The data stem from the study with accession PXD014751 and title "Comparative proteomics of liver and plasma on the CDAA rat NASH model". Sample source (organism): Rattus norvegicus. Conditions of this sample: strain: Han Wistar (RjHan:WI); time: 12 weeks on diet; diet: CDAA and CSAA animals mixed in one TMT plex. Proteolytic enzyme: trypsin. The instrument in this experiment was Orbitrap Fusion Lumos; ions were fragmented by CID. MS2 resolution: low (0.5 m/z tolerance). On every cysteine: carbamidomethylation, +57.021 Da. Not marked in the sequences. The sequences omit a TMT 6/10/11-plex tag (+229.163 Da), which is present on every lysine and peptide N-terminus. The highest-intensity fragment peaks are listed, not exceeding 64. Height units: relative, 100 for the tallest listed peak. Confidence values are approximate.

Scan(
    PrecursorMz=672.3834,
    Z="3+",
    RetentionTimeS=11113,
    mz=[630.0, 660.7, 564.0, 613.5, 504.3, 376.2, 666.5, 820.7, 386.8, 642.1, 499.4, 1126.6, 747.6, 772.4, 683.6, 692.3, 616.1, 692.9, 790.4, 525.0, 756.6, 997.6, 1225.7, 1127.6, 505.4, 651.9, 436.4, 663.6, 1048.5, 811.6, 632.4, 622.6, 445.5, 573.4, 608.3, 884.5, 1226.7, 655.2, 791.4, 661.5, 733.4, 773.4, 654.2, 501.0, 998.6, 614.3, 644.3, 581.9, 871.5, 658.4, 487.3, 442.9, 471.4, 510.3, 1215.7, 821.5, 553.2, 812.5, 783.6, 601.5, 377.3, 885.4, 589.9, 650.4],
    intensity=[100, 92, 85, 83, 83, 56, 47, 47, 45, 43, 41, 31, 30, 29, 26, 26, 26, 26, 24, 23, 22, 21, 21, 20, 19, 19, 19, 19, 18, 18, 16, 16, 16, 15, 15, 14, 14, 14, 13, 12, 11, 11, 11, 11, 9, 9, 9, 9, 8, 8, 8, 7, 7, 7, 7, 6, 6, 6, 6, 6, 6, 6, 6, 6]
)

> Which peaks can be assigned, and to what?
y1 = 376.2; y2 = 504.3; y3 = 632.4; y4 = 733.4; y5 = 790.4; y6 2+ = 445.5; y7 2+ = 510.3; b6 = 884.5; b6 2+ = 442.9; b7 = 997.6; b7 2+ = 499.4; b8 = 1126.6; b8 2+ = 564.0; b9 = 1225.7; b9 2+ = 613.5; b10 2+ = 642.1; b11 2+ = 692.3; b12 2+ = 756.6; b13 2+ = 820.7; y2-NH3 = 487.3; y6-H2O = 871.5; b11-H2O 2+ = 683.6; b12-H2O 2+ = 747.6; b13-H2O 2+ = 811.6; precursor-H2O 3+ = 666.5; y1 iso1 = 377.3; y2 iso1 = 505.4; y5 iso1 = 791.4; b6 iso1 = 885.4; b7 iso1 = 998.6; b8 iso1 = 1127.6; b9 iso1 = 1226.7

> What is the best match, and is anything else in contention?
LDTPDLLEVGTQQK, very strong, 99%

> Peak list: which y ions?
y1, y2, y3, y4, y5, y6 and y7.

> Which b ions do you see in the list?
b6, b7, b8, b9, b10, b11, b12 and b13.

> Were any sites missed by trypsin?
Zero missed sites.

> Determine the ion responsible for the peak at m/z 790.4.
m/z 790.4 is labelled y5, which refers to the last 5 residues (GTQQK), charge 1+.